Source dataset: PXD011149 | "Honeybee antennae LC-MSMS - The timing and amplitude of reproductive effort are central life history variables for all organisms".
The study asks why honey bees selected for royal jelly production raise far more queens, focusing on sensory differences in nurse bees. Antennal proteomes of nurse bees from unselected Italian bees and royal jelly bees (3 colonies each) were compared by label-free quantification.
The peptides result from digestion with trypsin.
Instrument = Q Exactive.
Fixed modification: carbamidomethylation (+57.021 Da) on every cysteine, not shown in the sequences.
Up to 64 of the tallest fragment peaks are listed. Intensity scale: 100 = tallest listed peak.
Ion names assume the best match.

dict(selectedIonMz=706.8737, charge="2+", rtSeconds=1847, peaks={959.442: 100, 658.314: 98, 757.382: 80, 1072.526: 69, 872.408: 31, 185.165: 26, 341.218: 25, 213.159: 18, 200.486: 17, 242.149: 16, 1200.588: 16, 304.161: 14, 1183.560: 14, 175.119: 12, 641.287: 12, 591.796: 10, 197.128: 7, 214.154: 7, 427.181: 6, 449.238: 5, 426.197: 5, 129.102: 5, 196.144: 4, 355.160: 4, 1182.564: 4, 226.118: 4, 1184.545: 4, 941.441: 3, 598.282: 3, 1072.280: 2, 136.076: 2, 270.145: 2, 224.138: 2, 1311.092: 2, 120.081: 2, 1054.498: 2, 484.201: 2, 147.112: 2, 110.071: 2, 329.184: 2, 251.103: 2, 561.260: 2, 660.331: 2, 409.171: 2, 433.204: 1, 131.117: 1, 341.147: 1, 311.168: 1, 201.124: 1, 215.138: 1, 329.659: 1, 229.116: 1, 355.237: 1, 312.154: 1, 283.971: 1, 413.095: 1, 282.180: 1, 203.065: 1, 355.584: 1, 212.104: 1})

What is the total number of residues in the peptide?
Number of residues: 12.

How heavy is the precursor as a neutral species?
The neutral mass is 1411.733 Da, from (m/z − 1.00728) × 2.

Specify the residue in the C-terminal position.
Arginine, R.

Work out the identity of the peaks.
mz,ion
959.442,y8
658.314,y5
757.382,y6
1072.526,y9
872.408,y7
185.165,a2
341.218,b3
213.159,b2
242.149,int LQ
1200.588,y10
304.161,y2
1183.560,y10-NH3
175.119,y1
641.287,y5-NH3
591.796,y10-H2O(2+)
197.128,int VP
214.154,int LQ-CO
355.160,int PQE
1182.564,y10-H2O
226.118,int PQ
484.201,int PQEE
329.184,int QLS
561.260,y4
433.204,y3
311.168,int QLS-H2O
201.124,int LS
312.154,int DVP
203.065,int SD

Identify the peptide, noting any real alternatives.
VLQLSDVPQEER - almost certain

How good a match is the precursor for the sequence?
Against the calculated m/z of 706.8726, the error is +1.5 ppm.

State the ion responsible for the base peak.
The peak at m/z 959.442 comes from y8, that is, the last 8 residues (SDVPQEER), charge 1+.

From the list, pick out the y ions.
y1, y2, y3, y4, y5, y6, y7, y8, y9 and y10.